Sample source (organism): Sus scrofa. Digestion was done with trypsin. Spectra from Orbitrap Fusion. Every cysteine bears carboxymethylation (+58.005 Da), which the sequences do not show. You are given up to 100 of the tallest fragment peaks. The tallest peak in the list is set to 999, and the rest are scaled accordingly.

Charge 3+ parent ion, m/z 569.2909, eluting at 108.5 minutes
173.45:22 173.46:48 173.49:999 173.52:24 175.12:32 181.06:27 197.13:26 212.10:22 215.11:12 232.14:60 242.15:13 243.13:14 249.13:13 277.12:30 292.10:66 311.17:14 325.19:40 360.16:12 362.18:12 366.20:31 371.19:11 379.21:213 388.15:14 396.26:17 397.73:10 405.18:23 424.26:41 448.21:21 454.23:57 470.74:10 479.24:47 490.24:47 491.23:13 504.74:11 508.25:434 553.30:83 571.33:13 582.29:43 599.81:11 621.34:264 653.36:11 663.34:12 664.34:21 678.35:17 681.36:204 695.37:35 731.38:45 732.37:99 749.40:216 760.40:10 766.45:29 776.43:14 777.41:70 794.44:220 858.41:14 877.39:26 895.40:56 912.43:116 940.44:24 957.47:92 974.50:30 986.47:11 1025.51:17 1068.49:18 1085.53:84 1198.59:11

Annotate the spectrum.
y1 +R 175.12
y2 +G 232.14
y3 +F 379.21
y4 +E 508.25
y5 +L 621.34
y6 +Q 749.40
y7 +M(+31.99) 912.43
y8 +L 1025.51
b2 +VP 197.13
b3 +N 311.17
b4 +L 424.26
b5 +E 553.30
b6 +Q 681.36
b7 +L 794.44
b8 +M(+31.99) 957.47
b9 +Q 1085.53
y2-17 215.11
y3-17 362.18
y4-18 490.24
y6-18 731.38
y6-17 732.37
y6-18^2 366.20
y7-17 895.40
y7-17^2 448.21
y8-17^2 504.74
b6-18 663.34
b7-18 776.43
b7-17 777.41
b8-17 940.44
b9-17 1068.49
a4 396.26
a6 653.36
a7 766.45
internal PN 212.10
internal QL 242.15
internal LE 243.13
internal LM(+31.99)-28 249.13
internal LM(+31.99) 277.12
internal M(+31.99)Q 292.10
internal PNL 325.19
internal LEQ 371.19
internal QLM(+31.99) 405.18
internal PNLE 454.23
internal PNLEQ 582.29
internal PNLEQL 695.37

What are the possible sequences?
VPNLEQLM(+31.99)QLEFGR (prob. 90%)